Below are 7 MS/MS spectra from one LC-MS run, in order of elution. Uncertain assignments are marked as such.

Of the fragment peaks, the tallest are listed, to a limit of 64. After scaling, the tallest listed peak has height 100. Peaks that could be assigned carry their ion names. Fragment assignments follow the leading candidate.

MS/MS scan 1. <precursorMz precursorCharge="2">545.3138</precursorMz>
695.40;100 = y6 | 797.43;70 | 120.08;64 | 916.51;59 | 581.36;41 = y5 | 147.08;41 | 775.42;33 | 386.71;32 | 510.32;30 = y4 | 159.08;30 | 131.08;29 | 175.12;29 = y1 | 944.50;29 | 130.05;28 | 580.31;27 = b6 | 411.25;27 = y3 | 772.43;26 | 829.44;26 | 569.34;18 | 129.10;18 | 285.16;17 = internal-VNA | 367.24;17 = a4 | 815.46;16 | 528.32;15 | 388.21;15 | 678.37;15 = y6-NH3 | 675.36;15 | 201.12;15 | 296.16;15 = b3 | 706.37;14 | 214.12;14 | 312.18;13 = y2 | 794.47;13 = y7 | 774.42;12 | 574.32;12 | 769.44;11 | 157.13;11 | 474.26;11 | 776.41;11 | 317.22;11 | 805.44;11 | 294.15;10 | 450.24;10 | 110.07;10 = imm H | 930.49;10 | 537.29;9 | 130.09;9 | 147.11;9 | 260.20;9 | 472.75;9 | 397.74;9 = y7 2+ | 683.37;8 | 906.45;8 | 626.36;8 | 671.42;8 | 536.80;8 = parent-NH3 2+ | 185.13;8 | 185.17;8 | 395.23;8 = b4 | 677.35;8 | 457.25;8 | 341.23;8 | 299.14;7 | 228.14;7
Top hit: (-18.01)-EALVNAVVHR [likely]
Neutral mass: 1088.613 Da

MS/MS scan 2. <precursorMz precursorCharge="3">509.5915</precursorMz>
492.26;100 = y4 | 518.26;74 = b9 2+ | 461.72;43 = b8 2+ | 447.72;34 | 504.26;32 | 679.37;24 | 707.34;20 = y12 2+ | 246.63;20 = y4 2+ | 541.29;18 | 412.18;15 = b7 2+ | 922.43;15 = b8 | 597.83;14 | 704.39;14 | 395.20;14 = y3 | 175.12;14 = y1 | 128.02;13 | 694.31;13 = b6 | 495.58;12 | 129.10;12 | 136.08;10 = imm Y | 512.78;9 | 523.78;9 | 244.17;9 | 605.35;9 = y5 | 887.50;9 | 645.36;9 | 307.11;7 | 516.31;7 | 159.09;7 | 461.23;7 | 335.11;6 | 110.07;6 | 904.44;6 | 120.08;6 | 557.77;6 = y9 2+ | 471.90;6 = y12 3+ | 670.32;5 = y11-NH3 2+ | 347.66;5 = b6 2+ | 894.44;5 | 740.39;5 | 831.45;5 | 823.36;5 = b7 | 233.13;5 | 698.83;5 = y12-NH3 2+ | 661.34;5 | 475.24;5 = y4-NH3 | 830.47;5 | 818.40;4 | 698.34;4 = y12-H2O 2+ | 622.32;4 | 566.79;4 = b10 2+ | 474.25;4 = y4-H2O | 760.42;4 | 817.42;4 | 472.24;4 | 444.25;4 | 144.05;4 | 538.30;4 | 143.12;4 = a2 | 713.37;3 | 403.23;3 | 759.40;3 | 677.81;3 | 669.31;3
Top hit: LGLEKDEVIPYGR with a calcium ion in place of two protons (+37.947 Da); the site is not settled [very likely]
Protein: Formate--tetrahydrofolate ligase (fhs, A0A6N7ITA8)
Residues: 31-43
Neutral mass: 1525.753 Da

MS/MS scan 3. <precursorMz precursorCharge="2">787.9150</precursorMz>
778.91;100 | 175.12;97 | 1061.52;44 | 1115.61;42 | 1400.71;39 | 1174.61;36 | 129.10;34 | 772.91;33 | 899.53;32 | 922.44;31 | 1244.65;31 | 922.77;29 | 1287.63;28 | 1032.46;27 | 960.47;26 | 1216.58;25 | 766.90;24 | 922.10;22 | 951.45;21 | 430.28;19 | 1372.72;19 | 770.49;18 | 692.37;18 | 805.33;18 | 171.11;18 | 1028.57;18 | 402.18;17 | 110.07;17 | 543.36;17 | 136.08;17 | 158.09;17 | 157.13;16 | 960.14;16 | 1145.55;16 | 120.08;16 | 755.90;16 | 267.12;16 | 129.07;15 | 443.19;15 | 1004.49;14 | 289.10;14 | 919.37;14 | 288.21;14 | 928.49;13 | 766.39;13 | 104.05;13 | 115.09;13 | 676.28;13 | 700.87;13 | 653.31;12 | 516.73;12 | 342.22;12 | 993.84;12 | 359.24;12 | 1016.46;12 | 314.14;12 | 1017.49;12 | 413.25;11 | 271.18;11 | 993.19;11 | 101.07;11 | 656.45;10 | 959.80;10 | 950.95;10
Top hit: none found
Neutral mass: 1573.815 Da

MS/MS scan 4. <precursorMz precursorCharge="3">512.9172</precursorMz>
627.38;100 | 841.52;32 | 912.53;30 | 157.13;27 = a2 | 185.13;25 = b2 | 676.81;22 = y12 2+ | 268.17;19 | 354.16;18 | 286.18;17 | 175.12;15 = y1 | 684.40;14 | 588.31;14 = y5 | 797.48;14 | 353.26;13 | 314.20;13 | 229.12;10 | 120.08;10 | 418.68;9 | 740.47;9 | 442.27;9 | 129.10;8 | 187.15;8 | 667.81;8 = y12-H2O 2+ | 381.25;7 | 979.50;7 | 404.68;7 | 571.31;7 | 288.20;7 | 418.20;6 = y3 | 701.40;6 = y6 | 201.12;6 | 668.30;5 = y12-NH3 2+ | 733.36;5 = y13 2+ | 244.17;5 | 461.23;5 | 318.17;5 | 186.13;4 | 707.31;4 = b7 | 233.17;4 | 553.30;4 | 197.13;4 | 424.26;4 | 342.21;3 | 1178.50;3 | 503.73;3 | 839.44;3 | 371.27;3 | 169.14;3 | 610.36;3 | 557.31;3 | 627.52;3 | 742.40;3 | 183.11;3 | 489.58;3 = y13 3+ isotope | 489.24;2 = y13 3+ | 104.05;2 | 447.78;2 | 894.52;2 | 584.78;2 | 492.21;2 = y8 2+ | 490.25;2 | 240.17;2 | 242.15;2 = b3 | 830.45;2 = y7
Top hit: ALGQAIDELGIQDR, carrying a calcium ion in place of two protons (+37.947 Da) at an undetermined site [very likely]
Neutral mass: 1535.730 Da

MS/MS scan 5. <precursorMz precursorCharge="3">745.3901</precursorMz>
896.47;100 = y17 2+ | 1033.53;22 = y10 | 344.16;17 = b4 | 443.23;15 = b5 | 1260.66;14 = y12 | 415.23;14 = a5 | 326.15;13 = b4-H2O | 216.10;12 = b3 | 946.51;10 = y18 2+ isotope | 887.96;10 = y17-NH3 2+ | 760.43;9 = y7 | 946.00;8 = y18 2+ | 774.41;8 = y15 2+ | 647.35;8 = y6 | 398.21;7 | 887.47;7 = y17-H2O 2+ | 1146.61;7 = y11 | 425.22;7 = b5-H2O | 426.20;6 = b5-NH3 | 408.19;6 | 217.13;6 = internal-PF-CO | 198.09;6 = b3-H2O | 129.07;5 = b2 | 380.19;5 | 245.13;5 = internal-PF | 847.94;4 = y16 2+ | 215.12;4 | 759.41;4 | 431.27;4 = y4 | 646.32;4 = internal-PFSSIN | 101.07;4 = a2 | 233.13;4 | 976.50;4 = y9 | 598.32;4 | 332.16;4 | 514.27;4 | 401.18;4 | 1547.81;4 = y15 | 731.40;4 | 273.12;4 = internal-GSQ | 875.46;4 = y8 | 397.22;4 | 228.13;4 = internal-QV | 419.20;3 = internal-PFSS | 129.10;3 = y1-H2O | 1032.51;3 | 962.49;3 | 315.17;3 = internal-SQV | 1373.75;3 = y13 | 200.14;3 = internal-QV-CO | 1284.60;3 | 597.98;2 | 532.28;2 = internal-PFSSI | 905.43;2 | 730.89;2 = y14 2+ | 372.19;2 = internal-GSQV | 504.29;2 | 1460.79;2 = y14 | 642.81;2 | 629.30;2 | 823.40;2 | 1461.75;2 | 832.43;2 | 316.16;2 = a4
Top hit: AGSQVPFSSINLGTDLSEAGRK [likely]
Neutral mass: 2233.148 Da

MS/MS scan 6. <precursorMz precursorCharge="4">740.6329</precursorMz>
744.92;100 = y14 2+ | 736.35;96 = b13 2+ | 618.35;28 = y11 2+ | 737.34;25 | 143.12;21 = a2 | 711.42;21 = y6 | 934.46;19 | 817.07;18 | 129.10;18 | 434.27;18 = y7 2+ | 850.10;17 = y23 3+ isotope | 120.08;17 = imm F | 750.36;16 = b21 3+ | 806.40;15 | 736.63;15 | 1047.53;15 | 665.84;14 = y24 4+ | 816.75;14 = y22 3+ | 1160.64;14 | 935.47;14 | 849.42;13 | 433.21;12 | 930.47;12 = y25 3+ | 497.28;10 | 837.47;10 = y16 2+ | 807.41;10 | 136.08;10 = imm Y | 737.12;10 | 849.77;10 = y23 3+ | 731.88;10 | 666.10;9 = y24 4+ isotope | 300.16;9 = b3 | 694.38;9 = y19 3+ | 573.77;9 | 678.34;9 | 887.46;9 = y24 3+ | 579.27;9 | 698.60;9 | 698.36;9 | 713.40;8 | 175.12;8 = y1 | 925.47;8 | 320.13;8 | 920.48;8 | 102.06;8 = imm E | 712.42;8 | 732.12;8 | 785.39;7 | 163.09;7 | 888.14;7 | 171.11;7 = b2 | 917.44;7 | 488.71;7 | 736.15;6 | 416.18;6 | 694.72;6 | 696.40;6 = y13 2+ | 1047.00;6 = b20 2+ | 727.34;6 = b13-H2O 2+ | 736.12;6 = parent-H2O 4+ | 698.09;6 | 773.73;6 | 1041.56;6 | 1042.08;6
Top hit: GIELVEAEPYFGKPGVPGVDRPPTQLR, carrying a calcium ion in place of two protons (+37.947 Da) at an undetermined site [toss-up]
Neutral mass: 2958.502 Da

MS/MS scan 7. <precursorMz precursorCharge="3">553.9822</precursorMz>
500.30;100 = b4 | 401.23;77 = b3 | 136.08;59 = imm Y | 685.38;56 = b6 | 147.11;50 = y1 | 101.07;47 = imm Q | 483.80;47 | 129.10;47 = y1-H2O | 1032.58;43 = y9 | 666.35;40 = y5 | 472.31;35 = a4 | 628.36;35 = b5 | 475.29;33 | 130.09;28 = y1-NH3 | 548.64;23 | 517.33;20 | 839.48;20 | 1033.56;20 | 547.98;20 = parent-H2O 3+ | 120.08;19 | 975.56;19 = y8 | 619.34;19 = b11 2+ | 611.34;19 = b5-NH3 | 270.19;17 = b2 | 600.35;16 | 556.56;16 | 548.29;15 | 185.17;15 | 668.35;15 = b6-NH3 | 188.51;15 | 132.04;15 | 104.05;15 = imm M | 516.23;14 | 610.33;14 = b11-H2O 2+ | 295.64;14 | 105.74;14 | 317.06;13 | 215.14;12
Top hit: RLMVQGLT(-18.01)LENYLK [very likely]
Matched intensity: 69%
Protein: Trigger factor (tig, A0A1M6IYP4)
Residues: 322-335
Neutral mass: 1658.925 Da

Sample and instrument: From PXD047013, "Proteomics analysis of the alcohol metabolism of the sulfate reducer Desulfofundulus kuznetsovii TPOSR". Organism of origin: Desulfofundulus sp. TPOSR. The enzyme used for digestion was trypsin. The peptide ions were fragmented by HCD; the mass spectrometer was Orbitrap Exploris 480.